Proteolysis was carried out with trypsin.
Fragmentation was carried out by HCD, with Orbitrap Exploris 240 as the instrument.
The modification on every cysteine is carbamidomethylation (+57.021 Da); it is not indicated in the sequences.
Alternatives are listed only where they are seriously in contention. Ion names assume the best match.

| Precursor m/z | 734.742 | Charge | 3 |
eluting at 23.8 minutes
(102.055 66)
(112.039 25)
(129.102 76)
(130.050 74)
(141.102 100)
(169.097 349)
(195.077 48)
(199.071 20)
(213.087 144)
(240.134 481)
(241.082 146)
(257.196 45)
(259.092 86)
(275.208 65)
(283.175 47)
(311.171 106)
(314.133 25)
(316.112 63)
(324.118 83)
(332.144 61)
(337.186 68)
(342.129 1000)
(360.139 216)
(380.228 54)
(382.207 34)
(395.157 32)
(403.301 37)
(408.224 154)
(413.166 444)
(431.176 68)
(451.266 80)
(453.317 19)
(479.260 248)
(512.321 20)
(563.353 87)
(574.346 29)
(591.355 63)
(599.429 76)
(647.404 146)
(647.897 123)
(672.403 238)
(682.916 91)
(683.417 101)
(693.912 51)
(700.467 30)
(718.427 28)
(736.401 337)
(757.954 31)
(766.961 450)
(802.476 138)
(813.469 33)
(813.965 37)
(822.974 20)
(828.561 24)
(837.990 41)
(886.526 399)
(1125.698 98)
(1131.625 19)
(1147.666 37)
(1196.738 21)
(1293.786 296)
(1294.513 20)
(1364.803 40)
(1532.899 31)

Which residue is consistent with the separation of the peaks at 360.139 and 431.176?
That is a gap of 71.037, so it matches alanine (A) (residue mass 71.037).

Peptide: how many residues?
22 residues in total.

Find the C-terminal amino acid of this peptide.
Lysine [K].

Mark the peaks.
y(2) at 275.208, y(3) at 403.301, y(5) at 599.429, y(6) at 700.467, y(7) at 828.561, y(10) at 1125.698, y(10) 2+ at 563.353, y(11) at 1196.738, y(12) at 1293.786, y(12) 2+ at 647.404, y(13) at 1364.803, y(13) 2+ at 682.916, y(14) 2+ at 718.427, y(15) at 1532.899, y(15) 2+ at 766.961, y(16) 2+ at 802.476, y(17) 2+ at 837.990, y(18) 2+ at 886.526, b(1) at 130.050, b(2) at 259.092, b(3) at 360.139, b(4) at 431.176, y(1)-H2O at 129.102, y(2)-H2O at 257.196, y(15)-H2O 2+ at 757.954, b(2)-H2O at 241.082, b(3)-H2O at 342.129, b(4)-H2O at 413.166, a(1) at 102.055, a(3) at 332.144, int. AP-CO at 141.102, int. AP at 169.097, int. APA at 240.134, int. APAA at 311.171, int. PAAP at 337.186, int. PAAPA at 408.224, int. PVKK at 453.317, int. PAAPAA at 479.260, y(13) 2+ isotope at 683.417

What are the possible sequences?
(+42.01)-SETAPAAPAAPAPAEKTPVKKK
Confidence in the match: almost certain